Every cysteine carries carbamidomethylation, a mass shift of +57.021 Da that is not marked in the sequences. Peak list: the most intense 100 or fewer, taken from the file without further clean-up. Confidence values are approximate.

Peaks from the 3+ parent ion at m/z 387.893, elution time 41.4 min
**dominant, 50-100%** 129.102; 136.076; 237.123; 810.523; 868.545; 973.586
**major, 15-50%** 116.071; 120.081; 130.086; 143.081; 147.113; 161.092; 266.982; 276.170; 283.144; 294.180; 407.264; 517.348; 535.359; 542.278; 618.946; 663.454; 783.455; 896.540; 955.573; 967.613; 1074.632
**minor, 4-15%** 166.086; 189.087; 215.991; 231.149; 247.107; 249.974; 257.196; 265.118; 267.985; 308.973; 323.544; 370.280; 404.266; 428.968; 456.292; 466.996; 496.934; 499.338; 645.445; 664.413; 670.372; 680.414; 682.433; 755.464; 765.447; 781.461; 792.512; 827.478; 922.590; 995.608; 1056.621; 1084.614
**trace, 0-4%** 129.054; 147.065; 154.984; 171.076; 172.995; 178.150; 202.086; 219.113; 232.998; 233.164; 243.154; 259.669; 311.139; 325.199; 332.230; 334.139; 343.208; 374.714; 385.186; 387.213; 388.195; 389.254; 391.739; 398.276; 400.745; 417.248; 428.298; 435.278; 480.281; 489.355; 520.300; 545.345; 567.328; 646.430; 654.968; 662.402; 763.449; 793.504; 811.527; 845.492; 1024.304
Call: STYFKKLFK (prob. 0.99)
Modified residues: none
Chemical formula: C58H88N12O13
Calculated mass: 1160.6594 Da
Bonds covered: 8 of 8
Taxon: Homo sapiens
Measured neutral mass: 1160.657 Da
Matched peaks: imm(F) = 120.081, y1-18 = 129.102, y1-17 = 130.086, imm(Y) = 136.076, y1 = 147.113, a2 = 161.092, b2-18 = 171.076, b2 = 189.087, internal TY-28 = 237.123, internal TY-18 = 247.107, internal KK = 257.196, y4-17(2+) = 259.669, internal TY = 265.118, y2-18 = 276.170, internal YF-28 = 283.144, y2 = 294.180, internal YF = 311.139, y7(3+) = 325.199, y5(2+) = 332.230, b3-18 = 334.139, internal KKL = 370.280, y3-18 = 389.254, internal FKK = 404.266, y3 = 407.264, y4-18 = 517.348, y4 = 535.359, internal YFKK = 567.328, y5-17 = 646.430, y5 = 663.454, y6 = 810.523, y6 13C = 811.527, y7 = 973.586, y8-18 = 1056.621, y8 = 1074.632

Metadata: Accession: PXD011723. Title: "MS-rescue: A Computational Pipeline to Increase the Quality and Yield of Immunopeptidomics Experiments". The sample material stems from Homo sapiens. The sample: strain: Jurkat; material: cells; health: T-cell acute lymphoblastic leukemia; treatment: lysis with Triton X-100; dose: 0.113% (w/v); detergent concentration: high relative to critical micelle concentration; extract: HLA class I immunoprecipitation (W6/32); fraction: pooled odd fractions. Digestion enzyme: none used. The peptides were measured on Orbitrap Fusion Lumos.